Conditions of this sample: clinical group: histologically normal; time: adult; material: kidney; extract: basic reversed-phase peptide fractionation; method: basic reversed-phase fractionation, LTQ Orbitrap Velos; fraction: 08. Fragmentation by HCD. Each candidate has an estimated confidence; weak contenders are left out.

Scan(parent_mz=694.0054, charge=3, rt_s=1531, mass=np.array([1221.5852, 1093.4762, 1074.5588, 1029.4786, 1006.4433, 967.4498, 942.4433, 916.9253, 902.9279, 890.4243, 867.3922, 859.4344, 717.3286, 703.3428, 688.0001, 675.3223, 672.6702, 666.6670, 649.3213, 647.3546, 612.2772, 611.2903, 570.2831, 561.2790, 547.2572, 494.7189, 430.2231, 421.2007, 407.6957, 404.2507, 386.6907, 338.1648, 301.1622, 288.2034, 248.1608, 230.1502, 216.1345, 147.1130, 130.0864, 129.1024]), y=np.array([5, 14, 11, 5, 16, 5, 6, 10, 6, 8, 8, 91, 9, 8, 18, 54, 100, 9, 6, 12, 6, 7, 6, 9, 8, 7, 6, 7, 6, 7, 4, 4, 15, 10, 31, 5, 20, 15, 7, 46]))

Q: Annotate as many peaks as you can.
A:
y1-18: 129.1024
y1-17: 130.0864
y1: 147.1130
internal-SK: 216.1345
y2-18: 230.1502
y2: 248.1608
b3: 301.1622
b6(2+): 338.1648
b7(2+): 386.6907
y4: 404.2507
b8-18(2+): 421.2007
y8(2+): 430.2231
b9-18(2+): 494.7189
internal-PSM[+15.9949]SK: 547.2572
b5: 561.2790
b11(2+): 611.2903
internal-PDGWGV: 612.2772
y6: 647.3546
prec-64(3+): 672.6702
b6: 675.3223
prec-18(3+): 688.0001
y13(2+): 703.3428
b13(2+): 717.3286
y8: 859.4344
b16(2+): 867.3922
y16(2+): 890.4243
b17(2+): 916.9253
b9-64: 942.4433
b18(2+): 967.4498
b9: 1006.4433
b10-64: 1029.4786
y10: 1074.5588
b10: 1093.4762

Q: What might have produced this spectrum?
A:
1) SGRPYNPSM[+15.9949]SKPDGWGVTK | 99%

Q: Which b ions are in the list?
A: b3, b5, b6, b7, b9, b10, b11, b13, b16, b17 and b18.

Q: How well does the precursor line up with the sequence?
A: The m/z calculates to 694.0021, so the error is +4.8 ppm.

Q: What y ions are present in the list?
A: y1, y2, y4, y6, y8, y10, y13 and y16.

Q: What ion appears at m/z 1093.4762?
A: m/z 1093.4762 is due to b10, that is, the first 10 residues (SGRPYNPSMS), charge 1+.